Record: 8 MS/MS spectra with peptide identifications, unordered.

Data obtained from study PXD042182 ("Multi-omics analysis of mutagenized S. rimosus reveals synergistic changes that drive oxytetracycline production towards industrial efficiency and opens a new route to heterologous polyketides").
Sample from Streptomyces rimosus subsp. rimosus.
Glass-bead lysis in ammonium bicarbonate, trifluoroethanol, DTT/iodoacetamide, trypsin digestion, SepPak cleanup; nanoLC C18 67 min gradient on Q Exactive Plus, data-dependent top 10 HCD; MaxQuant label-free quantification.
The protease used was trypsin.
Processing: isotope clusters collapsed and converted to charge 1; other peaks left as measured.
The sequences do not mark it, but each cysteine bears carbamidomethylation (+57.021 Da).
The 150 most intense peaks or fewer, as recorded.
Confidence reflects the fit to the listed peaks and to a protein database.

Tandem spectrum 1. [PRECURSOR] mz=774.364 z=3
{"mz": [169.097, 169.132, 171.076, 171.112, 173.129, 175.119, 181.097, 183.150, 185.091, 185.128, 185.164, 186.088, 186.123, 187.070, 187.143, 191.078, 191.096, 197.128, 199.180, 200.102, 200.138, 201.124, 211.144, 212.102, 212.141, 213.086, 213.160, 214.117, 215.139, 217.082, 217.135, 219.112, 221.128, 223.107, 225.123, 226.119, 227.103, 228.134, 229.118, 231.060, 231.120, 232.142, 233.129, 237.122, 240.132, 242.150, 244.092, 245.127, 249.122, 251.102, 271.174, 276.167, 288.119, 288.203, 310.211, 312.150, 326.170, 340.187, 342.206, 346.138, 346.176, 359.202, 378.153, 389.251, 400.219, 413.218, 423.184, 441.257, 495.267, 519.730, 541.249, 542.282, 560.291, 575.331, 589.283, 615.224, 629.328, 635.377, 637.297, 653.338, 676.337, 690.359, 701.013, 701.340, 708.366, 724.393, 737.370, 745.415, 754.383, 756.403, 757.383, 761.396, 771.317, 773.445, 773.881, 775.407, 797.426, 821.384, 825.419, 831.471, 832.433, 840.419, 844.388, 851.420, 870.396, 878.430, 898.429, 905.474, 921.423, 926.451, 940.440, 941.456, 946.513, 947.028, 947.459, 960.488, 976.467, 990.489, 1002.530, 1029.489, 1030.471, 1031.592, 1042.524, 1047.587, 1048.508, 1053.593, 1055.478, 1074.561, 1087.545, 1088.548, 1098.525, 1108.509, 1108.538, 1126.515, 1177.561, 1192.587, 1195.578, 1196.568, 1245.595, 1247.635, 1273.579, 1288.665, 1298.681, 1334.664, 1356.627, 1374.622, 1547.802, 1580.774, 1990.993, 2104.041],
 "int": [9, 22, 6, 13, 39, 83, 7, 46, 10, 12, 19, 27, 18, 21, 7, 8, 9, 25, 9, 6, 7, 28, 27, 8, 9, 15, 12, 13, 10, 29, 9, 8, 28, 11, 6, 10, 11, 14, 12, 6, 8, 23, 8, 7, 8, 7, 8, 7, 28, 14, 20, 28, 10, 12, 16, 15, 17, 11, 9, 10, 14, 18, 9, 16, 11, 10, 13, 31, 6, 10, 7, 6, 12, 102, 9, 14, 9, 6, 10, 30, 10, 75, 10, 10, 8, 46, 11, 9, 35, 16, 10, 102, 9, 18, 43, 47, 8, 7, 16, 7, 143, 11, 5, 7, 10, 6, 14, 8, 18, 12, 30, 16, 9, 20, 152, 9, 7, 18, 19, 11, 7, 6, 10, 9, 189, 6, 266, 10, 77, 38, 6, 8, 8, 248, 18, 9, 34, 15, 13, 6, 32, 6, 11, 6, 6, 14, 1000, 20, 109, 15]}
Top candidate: ANVRPDTADDAFTDAADWLTR, probability 0.99
From protein: Prephenate dehydratase (pheA, A0ABY3Z366) | Observed mass: 2320.070 Da
Peaks accounted for:
- y1, 175.119
- internal PD-CO, 185.091
- b2, 186.088
- y3-H2O++, 186.123
- internal AD, 187.070
- internal LT-CO, 187.143
- internal LT-H2O, 197.128
- internal PD, 213.086
- internal NV, 214.117
- internal LT, 215.139
- internal DT, 217.082
- internal AF, 219.112
- internal FT-CO, 221.128
- internal DD, 231.060
- internal FT, 249.122
- y2, 276.167
- internal DTA, 288.119
- y3, 389.251
- b8++, 413.218
- b4, 441.257
- b10-NH3++, 519.730
- y4, 575.331
- y10-H2O++, 589.283
- internal PDTADD, 615.224
- b12++, 637.297
- b6, 653.338
- y5, 690.359
- b7, 754.383
- y6, 761.396
- a8, 797.426
- b8, 825.419
- y7, 832.433
- y8, 947.459
- y9, 1048.508
- b10, 1055.478
- a11, 1098.525
- b11-H2O, 1108.509
- b11, 1126.515
- y10-H2O, 1177.561
- y10, 1195.578
- a12, 1245.595
- b12, 1273.579
- b13-H2O, 1356.627
- b13, 1374.622

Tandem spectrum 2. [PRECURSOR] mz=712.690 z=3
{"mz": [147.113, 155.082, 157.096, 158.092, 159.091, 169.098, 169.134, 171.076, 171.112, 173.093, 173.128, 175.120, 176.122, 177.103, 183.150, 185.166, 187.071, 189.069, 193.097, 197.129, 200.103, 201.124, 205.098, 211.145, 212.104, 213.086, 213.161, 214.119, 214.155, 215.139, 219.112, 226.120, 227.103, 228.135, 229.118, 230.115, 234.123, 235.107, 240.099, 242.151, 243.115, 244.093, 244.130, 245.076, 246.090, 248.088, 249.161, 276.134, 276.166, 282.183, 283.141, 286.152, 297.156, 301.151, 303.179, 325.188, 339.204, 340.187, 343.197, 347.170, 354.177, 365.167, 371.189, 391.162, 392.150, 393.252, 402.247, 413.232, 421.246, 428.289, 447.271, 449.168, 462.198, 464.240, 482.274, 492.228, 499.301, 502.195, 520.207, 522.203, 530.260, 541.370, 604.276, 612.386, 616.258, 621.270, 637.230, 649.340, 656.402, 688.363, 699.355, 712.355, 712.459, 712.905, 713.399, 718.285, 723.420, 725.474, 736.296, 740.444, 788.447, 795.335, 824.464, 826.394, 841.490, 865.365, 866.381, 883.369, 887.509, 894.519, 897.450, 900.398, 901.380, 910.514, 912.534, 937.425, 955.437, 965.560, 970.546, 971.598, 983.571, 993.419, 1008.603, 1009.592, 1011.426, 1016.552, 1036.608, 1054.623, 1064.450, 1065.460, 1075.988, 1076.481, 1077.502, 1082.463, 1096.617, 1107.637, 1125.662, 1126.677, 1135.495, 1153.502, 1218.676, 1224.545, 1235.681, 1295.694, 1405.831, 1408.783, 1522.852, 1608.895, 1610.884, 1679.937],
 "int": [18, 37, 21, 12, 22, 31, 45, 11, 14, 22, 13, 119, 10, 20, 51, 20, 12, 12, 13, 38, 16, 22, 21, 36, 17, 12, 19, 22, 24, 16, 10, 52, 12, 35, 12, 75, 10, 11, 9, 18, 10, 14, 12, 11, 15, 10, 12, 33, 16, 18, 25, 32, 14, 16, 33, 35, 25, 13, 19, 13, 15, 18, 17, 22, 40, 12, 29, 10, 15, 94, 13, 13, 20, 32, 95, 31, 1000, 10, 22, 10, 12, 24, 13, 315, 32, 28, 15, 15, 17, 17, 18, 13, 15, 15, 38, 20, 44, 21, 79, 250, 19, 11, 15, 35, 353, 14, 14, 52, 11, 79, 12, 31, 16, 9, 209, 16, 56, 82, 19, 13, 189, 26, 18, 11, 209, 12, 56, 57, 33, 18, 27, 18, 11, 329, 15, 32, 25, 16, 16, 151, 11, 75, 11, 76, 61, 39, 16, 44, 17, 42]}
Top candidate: VGMGFEDFQAAAATQIPVQR, probability 0.99
From protein: Short-chain reductase protein NovJ (novJ, A0ABY3ZBP2) | Observed mass: 2135.048 Da
Peaks accounted for:
- internal AT-H2O, 155.082
- b2, 157.096
- y1-NH3, 158.092
- internal PV-CO, 169.134
- internal AT, 173.093
- y1, 175.120
- y1 isotope, 176.122
- internal GF-CO, 177.103
- internal IP-CO, 183.150
- internal GM, 189.069
- internal PV, 197.129
- internal QA, 200.103
- internal GF, 205.098
- internal IP, 211.145
- internal TQ-H2O, 212.104
- internal AAA, 214.119
- internal QI-CO, 214.155
- internal AAT-H2O, 226.120
- internal VQ, 228.135
- internal TQ, 230.115
- internal QI, 242.151
- internal AAT, 244.130
- internal ED, 245.076
- internal GMG, 246.090
- internal FQ, 276.134
- internal ATQ-H2O, 283.141
- y2-NH3, 286.152
- internal ATQ, 301.151
- y2, 303.179
- internal PVQ, 325.188
- internal QIP, 339.204
- internal TQI, 343.197
- internal FQA, 347.170
- internal DFQ, 391.162
- internal FED, 392.150
- y3, 402.247
- y7++, 421.246
- internal GFED, 449.168
- internal DFQA, 462.198
- y4-NH3, 482.274
- b5, 492.228
- y4, 499.301
- internal EDFQ, 520.207
- y5, 612.386
- b6, 621.270
- b7-H2O, 718.285
- y6-NH3, 723.420
- b7, 736.296
- y6, 740.444
- y7-NH3, 824.464
- y7, 841.490
- b8-H2O, 865.365
- b8, 883.369
- y8-H2O, 894.519
- y8, 912.534
- y9-H2O, 965.560
- y9, 983.571
- b9-H2O, 993.419
- b9, 1011.426
- y10-H2O, 1036.608
- b10-H2O, 1064.450
- b10-H2O isotope, 1065.460
- b10, 1082.463
- y11-H2O, 1107.637
- b11-H2O, 1135.495
- b11, 1153.502
- b12, 1224.545
- y12-H2O, 1235.681

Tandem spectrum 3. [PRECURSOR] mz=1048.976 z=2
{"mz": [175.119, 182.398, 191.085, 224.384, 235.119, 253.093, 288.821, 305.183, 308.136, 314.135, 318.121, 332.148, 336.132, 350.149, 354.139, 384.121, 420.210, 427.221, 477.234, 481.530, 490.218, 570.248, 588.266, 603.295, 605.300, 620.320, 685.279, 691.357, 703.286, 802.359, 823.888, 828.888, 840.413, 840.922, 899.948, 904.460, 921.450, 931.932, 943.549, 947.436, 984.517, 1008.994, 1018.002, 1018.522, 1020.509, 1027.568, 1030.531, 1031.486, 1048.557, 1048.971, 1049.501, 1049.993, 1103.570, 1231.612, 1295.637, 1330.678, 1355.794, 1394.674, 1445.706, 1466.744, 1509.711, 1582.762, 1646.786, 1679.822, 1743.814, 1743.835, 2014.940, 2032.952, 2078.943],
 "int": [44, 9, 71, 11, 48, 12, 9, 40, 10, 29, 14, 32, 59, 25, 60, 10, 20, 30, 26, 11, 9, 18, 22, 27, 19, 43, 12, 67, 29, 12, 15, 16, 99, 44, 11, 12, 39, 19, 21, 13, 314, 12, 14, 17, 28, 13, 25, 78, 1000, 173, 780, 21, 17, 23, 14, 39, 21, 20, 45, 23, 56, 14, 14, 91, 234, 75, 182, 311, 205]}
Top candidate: ESHPHDVQM[+15.9949]VTEAPNYAR, probability 0.99
From protein: Inosine-5'-monophosphate dehydrogenase (guaB2, A0ABY3Z4R1) | Observed mass: 2095.937 Da
Peaks accounted for:
- y1, 175.119
- b3-H2O, 336.132
- internal PHD, 350.149
- b3, 354.139
- b5-H2O, 570.248
- b5, 588.266
- y5-NH3, 603.295
- y5, 620.320
- b6-H2O, 685.279
- y6, 691.357
- b6, 703.286
- b7, 802.359
- y14++, 823.888
- y8, 921.450
- y16-H2O++, 931.932
- y9, 1020.509
- y11-CH4SO, 1231.612
- y11, 1295.637
- y12-CH4SO, 1330.678
- y12, 1394.674
- y13-CH4SO, 1445.706
- y13, 1509.711
- y14-CH4SO, 1582.762
- y14, 1646.786
- y15-CH4SO, 1679.822
- y15, 1743.814

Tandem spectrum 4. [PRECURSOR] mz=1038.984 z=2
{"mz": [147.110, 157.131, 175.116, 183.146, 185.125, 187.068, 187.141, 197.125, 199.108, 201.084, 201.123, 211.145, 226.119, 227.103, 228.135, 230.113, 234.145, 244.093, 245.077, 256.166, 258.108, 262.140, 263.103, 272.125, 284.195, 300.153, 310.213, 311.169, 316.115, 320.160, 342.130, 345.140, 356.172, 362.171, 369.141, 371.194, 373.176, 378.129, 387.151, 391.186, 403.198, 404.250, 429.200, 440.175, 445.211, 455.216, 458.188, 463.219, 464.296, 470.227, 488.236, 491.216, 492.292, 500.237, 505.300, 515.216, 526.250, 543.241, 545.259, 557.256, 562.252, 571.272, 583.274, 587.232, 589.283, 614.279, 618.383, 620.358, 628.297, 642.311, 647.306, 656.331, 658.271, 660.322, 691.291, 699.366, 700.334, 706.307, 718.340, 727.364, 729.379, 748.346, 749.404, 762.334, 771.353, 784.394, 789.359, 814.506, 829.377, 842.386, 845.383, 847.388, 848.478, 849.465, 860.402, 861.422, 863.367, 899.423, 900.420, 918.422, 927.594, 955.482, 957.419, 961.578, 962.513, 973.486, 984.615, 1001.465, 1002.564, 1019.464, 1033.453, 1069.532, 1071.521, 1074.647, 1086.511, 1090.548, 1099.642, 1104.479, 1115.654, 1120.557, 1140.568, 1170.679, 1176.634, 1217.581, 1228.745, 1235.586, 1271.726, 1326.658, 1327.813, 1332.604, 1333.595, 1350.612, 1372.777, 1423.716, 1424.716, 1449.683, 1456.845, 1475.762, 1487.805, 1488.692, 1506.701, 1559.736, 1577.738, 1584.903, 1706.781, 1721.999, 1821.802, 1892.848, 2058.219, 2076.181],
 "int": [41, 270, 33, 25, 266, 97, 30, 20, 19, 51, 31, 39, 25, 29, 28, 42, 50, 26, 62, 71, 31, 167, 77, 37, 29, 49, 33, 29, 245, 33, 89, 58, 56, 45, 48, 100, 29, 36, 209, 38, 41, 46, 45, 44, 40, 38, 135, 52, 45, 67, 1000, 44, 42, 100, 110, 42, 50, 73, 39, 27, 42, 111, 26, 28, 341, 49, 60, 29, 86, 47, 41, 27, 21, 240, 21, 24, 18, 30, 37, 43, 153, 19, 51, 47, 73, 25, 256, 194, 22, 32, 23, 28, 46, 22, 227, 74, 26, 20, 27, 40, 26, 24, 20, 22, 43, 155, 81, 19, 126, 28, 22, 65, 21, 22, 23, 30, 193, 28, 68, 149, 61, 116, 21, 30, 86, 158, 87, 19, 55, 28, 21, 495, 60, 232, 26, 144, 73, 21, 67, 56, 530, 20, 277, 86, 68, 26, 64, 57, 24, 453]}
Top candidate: AIADEAGVDDFLAEATPEDK, probability 0.99
From protein: Potassium-transporting ATPase ATP-binding subunit (kdpB1, A0ABY3YXL4) | Observed mass: 2075.953 Da
Peaks accounted for:
- internal TP, 199.108
- internal PE, 227.103
- internal AGV, 228.135
- internal DE, 245.077
- b3, 256.166
- internal EAG, 258.108
- y2, 262.140
- internal DF, 263.103
- internal GVD, 272.125
- internal ADE, 316.115
- internal PED, 342.130
- b4, 371.194
- y3-H2O, 373.176
- internal DDF, 378.129
- internal ADEA, 387.151
- y3, 391.186
- internal IADE, 429.200
- y4-H2O, 470.227
- y4, 488.236
- internal DDFL, 491.216
- b5, 500.237
- b6, 571.272
- y5, 589.283
- b7, 628.297
- y6-H2O, 642.311
- y6, 660.322
- a8, 699.366
- b8, 727.364
- y7-H2O, 771.353
- y7, 789.359
- b9, 842.386
- y16-NH3++, 845.383
- y8, 860.402
- y9-H2O, 955.482
- b10, 957.419
- y9, 973.486
- b11, 1104.479
- y10, 1120.557
- b12, 1217.581
- y11, 1235.586
- y12-H2O, 1332.604
- y12, 1350.612
- y13, 1449.683
- b15, 1488.692
- y14, 1506.701
- y15-H2O, 1559.736
- y15, 1577.738
- y16, 1706.781
- y17, 1821.802
- y18, 1892.848

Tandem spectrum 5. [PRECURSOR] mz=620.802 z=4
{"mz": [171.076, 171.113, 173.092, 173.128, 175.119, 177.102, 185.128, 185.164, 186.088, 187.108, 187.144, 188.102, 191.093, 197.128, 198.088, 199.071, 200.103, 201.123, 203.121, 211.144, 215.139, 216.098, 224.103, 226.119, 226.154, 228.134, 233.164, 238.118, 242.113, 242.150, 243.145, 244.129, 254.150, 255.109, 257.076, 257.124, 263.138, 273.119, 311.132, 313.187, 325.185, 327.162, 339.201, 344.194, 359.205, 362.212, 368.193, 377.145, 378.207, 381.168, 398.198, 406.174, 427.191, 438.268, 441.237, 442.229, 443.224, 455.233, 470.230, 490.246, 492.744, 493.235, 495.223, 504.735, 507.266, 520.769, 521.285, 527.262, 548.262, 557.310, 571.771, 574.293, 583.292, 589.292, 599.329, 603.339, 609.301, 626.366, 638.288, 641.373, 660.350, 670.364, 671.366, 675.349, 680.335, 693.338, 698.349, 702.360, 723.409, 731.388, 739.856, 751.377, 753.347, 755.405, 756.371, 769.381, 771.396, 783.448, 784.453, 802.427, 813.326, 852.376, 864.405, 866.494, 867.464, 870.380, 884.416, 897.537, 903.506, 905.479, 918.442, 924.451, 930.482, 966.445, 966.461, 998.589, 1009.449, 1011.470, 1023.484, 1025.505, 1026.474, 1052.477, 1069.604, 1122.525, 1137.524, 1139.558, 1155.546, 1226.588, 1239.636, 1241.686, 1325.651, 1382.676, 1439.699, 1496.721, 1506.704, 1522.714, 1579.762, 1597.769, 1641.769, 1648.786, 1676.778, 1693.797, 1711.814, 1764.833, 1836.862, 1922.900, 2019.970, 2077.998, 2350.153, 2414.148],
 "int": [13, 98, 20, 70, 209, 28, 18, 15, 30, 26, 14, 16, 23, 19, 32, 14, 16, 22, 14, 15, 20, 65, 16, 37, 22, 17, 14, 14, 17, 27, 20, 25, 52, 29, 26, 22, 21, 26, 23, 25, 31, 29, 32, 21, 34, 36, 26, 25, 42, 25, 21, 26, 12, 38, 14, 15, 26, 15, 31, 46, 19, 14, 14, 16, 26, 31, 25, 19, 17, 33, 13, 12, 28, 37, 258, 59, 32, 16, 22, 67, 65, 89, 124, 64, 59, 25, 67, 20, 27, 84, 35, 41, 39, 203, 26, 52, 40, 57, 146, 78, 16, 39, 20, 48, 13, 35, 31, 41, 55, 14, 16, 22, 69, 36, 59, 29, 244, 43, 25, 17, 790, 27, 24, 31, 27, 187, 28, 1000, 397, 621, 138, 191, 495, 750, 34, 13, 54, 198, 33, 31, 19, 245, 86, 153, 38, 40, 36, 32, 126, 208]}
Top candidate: SVPVGDTVTINCQAAQSVYSNNR, probability 0.90
Observed mass: 2479.179 Da
Peaks accounted for:
- y1, 175.119
- b2, 187.108
- internal PVG, 254.150
- internal PVGDT, 470.230
- y4, 490.246
- b8, 755.405
- b12-NH3, 1226.588
- b15-NH3, 1496.721
- b16, 1641.769
- b17-NH3, 1711.814
- b20, 2077.998

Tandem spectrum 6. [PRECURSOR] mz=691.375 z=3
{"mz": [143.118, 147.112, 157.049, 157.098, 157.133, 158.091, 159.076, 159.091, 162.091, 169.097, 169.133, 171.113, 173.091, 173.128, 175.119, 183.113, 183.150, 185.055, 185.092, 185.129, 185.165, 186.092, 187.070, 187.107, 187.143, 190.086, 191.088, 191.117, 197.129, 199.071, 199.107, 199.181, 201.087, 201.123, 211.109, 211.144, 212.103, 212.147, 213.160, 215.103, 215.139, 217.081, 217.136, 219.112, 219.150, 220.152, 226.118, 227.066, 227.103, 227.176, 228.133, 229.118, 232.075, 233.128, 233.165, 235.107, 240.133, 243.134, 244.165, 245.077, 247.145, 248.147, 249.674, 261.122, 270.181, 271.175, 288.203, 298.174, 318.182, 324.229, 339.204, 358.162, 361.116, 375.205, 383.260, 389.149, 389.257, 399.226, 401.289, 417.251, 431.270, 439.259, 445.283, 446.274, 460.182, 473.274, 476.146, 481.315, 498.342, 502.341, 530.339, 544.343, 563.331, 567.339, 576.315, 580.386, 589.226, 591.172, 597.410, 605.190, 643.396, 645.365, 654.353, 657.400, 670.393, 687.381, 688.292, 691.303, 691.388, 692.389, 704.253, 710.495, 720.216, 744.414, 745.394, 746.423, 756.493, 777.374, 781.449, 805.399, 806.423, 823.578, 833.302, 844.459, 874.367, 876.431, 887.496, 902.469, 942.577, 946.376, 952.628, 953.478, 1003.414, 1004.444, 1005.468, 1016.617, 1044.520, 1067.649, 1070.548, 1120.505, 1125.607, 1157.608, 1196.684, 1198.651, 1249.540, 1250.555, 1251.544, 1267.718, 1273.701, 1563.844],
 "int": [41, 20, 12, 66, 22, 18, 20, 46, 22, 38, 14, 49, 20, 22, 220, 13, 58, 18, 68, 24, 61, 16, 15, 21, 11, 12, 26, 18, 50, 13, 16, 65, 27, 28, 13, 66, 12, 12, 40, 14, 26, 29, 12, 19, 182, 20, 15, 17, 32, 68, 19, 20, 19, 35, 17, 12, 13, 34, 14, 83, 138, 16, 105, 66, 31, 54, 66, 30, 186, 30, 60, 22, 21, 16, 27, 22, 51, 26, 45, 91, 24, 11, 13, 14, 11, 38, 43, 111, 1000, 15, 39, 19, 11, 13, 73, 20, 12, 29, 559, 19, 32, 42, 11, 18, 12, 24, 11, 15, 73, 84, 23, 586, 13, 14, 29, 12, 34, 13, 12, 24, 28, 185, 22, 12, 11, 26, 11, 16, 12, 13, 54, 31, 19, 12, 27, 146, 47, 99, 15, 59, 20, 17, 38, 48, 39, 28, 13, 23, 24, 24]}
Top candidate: FVAVLDCAEDELLVPLLR, probability 0.99
From protein: GNAT family N-acetyltransferase (SRIMR7_22865, A0ABY3Z4W9) | Observed mass: 2071.103 Da
Peaks accounted for:
- internal VA-CO, 143.118
- y1-NH3, 158.091
- internal VP-CO, 169.133
- internal VA, 171.113
- internal AE-CO, 173.091
- y1, 175.119
- internal PL-CO, 183.150
- internal VL-CO, 185.165
- internal VP, 197.129
- internal LL-CO, 199.181
- internal AE, 201.087
- internal LD-CO, 201.123
- internal PL, 211.144
- internal PL isotope, 212.147
- internal VL, 213.160
- internal EL-CO, 215.139
- internal ED-CO, 217.081
- a2, 219.150
- a2 isotope, 220.152
- internal ED-H2O, 227.066
- internal LL, 227.176
- internal LD, 229.118
- internal CA, 232.075
- internal EL, 243.134
- internal ED, 245.077
- b2, 247.145
- b2 isotope, 248.147
- y4++, 249.674
- internal VAV, 270.181
- y2-NH3, 271.175
- y2, 288.203
- b3, 318.182
- internal PLL, 324.229
- internal DEL, 358.162
- internal CAE, 361.116
- internal LDC, 389.149
- a4, 389.257
- internal AVLD, 399.226
- y3, 401.289
- b4, 417.251
- internal DCAE, 476.146
- y4-NH3, 481.315
- y4, 498.342
- a5, 502.341
- b5, 530.339
- y5-NH3, 580.386
- y5, 597.410
- b6, 645.365
- y6, 710.495
- b7, 805.399
- y7, 823.578
- b8, 876.431
- y8, 952.628
- b9, 1005.468
- y9, 1067.649
- b10, 1120.505
- y10, 1196.684
- b11, 1249.540
- y11, 1267.718

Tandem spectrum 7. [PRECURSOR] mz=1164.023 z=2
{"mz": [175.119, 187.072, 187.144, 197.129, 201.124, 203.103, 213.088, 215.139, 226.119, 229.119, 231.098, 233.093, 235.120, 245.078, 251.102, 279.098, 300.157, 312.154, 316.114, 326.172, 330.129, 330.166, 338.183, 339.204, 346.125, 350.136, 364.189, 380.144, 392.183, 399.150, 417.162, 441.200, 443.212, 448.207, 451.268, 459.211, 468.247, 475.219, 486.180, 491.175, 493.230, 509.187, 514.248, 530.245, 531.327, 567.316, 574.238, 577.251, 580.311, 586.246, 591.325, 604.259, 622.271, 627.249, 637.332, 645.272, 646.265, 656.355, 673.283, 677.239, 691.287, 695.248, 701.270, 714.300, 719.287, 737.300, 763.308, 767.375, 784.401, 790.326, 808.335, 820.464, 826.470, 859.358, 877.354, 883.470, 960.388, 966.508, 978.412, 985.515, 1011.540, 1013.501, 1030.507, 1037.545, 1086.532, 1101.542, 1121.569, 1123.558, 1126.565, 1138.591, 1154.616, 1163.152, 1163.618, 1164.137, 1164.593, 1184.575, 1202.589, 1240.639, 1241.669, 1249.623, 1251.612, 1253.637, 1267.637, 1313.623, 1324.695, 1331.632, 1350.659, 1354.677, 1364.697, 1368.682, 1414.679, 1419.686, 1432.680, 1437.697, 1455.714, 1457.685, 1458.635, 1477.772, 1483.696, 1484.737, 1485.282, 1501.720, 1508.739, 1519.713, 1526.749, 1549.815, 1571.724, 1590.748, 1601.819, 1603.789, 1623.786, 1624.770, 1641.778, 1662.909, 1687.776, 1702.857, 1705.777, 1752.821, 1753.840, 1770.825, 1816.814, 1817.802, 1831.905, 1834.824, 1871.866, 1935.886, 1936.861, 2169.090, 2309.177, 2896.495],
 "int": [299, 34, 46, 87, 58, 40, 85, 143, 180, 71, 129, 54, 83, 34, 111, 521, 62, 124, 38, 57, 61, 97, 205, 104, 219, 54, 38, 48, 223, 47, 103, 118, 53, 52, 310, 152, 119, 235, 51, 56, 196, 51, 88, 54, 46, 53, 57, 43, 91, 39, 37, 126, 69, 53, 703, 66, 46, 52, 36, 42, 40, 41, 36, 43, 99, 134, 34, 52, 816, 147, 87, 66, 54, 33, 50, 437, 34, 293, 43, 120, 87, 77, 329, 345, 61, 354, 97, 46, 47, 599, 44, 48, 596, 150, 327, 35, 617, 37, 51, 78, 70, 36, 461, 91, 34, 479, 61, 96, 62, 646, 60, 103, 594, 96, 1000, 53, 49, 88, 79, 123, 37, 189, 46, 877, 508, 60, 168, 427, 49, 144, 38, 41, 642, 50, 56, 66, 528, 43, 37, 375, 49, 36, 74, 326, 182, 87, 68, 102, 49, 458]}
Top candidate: YDLTEDASTETAM[+15.9949]VFGELYR, probability 0.99
From protein: General stress protein 16U (yceD7, A0ABY3Z3W7) | Observed mass: 2326.031 Da
Peaks accounted for:
- y1, 175.119
- internal DA, 187.072
- internal LT-CO, 187.144
- internal LT-H2O, 197.129
- internal DL-CO, 201.124
- internal TE-CO, 203.103
- internal TE-H2O, 213.088
- internal LT, 215.139
- internal DL, 229.119
- internal TE, 231.098
- internal ED, 245.078
- a2, 251.102
- b2, 279.098
- internal GEL, 300.157
- internal DLT-H2O, 312.154
- internal EDA, 316.114
- internal DLT, 330.166
- y2, 338.183
- internal TED, 346.125
- a3, 364.189
- b3, 392.183
- internal TEDA, 417.162
- y3, 451.268
- internal DLTE, 459.211
- b4-H2O, 475.219
- b4, 493.230
- y4, 580.311
- b5-H2O, 604.259
- b5, 622.271
- y5, 637.332
- b6-H2O, 719.287
- b6, 737.300
- y6-NH3, 767.375
- y6, 784.401
- b7-H2O, 790.326
- b7, 808.335
- b8-H2O, 877.354
- y7, 883.470
- y8-CH4SO, 966.508
- b9-H2O, 978.412
- y8, 1030.507
- y9-CH4SO, 1037.545
- y9, 1101.542
- y10-CH4SO, 1138.591
- y10-H2O, 1184.575
- y10, 1202.589
- y11-CH4SO, 1267.637
- y11-H2O, 1313.623
- y11, 1331.632
- y12-CH4SO, 1368.682
- y12-H2O, 1414.679
- y12, 1432.680
- y13-CH4SO, 1455.714
- y13, 1519.713
- y14-CH4SO, 1526.749
- y14, 1590.748
- y15-CH4SO, 1641.778
- y15-H2O, 1687.776
- y15, 1705.777
- y16-CH4SO, 1770.825
- y16-H2O, 1816.814
- y16-H2O isotope, 1817.802
- y16, 1834.824
- y17-CH4SO, 1871.866

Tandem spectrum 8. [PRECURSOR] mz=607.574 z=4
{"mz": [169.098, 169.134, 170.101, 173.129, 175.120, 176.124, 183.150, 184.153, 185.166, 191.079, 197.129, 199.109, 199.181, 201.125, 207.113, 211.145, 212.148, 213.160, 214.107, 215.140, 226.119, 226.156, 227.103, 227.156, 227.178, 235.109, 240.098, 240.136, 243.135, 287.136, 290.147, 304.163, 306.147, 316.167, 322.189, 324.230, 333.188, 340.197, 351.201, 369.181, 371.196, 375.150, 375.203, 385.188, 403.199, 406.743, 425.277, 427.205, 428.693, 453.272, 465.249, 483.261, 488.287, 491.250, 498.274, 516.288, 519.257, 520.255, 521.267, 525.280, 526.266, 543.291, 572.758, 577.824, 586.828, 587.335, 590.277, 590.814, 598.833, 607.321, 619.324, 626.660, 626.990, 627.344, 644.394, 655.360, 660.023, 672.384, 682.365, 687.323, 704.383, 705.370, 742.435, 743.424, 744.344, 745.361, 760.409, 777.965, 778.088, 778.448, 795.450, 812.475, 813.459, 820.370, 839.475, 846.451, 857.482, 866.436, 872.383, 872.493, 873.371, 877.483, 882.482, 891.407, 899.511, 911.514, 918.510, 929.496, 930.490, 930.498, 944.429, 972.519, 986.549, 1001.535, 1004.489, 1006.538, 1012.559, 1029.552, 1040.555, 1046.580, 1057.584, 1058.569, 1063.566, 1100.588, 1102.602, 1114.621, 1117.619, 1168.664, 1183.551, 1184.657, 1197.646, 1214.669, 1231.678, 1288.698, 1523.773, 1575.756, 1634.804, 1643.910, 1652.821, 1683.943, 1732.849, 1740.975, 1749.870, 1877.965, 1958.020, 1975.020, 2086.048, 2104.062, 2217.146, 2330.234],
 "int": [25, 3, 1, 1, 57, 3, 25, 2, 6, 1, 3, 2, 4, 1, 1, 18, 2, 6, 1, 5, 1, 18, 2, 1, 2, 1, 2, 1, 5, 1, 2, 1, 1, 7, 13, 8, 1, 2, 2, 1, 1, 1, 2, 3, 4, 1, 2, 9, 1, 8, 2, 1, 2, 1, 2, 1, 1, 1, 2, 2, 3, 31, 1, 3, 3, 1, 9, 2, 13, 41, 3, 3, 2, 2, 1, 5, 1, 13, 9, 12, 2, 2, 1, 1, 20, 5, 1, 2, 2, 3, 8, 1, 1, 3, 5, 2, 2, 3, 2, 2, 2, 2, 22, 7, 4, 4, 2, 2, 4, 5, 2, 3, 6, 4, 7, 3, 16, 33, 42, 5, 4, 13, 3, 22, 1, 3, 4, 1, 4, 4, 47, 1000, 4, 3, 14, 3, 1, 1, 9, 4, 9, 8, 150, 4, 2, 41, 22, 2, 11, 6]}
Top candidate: PLLEPKPEALRPAAAEGPYHDR, probability 0.90
From protein: D-lactate dehydrogenase (cytochrome) (SRIMR7_04535, A0ABY3YUR1) | Observed mass: 2426.267 Da
Peaks accounted for:
- y1, 175.120
- y1 isotope, 176.124
- a2, 183.150
- a2 isotope, 184.153
- b2, 211.145
- b2 isotope, 212.148
- y3++, 214.107
- internal PAA, 240.136
- y2, 290.147
- b3, 324.230
- a4, 425.277
- y3, 427.205
- b4, 453.272
- y17+++, 626.660
- y17+++ isotope, 626.990
- y5, 687.323
- b14++, 742.435
- y6, 744.344
- y16-H2O++, 866.436
- y17-H2O++, 930.490
- y8, 944.429
- y11, 1183.551
- y14, 1523.773
- y15-H2O, 1634.804
- y15, 1652.821
- b16, 1683.943
- y16-NH3, 1732.849
- b17, 1740.975
- y16, 1749.870
- y17, 1877.965
- y18, 1975.020
- y19-H2O, 2086.048
- y19, 2104.062
- y20, 2217.146
- y21, 2330.234